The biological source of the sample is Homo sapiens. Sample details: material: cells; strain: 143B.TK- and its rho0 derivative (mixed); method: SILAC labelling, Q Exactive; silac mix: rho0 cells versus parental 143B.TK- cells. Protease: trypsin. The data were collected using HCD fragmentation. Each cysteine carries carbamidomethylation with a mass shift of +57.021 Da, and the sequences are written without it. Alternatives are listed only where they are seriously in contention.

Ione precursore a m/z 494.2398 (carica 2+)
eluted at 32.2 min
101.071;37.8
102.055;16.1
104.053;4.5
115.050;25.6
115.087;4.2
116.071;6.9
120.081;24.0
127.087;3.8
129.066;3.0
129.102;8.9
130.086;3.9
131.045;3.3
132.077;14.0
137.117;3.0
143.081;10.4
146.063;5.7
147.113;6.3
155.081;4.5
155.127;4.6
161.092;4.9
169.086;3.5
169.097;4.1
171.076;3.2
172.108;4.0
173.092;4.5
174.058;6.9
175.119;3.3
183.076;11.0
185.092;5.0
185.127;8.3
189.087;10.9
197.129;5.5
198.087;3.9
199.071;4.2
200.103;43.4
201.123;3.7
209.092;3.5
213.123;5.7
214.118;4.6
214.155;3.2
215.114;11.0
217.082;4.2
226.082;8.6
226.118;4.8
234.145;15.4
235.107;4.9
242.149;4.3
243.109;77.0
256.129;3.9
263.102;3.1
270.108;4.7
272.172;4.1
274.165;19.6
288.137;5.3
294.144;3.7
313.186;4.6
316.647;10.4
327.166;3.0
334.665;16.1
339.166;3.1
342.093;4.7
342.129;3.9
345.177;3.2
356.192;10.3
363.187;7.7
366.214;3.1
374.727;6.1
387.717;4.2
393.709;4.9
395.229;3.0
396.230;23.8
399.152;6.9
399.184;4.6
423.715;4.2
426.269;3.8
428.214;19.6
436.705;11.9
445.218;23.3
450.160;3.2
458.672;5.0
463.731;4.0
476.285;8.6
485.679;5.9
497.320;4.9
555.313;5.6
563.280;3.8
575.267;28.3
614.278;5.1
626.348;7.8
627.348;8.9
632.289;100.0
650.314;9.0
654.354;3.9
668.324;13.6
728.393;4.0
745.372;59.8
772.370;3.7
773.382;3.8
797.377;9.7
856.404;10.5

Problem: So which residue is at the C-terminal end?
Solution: Lysine (K)

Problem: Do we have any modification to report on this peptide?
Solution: Yes - carbamylation on the N-terminus.

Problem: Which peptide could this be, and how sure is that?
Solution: [+43.0058]-AQLGPDESK
Match confidence: 0.99
Competing matches: n/a

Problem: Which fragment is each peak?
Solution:
* 101.071 = Q immonium
* 102.055 = E immonium
* 115.050 = b1
* 127.087 = GP-CO internal
* 129.102 = y1-H2O
* 130.086 = y1-NH3
* 147.113 = y1
* 155.081 = GP internal
* 189.087 = ES-CO internal
* 199.071 = ES-H2O internal
* 214.155 = QL-CO internal
* 215.114 = a2
* 217.082 = ES internal
* 226.082 = b2-NH3
* 234.145 = y2
* 242.149 = QL internal
* 243.109 = b2
* 270.108 = GPD internal
* 288.137 = y5^2+
* 316.647 = y6^2+
* 339.166 = b3-NH3
* 342.129 = PDE internal
* 345.177 = y3-H2O
* 356.192 = b3
* 363.187 = y3
* 399.152 = GPDE internal
* 428.214 = y8-H2O^2+
* 575.267 = y5
* 614.278 = y6-H2O
* 632.289 = y6
* 745.372 = y7
* 856.404 = y8-NH3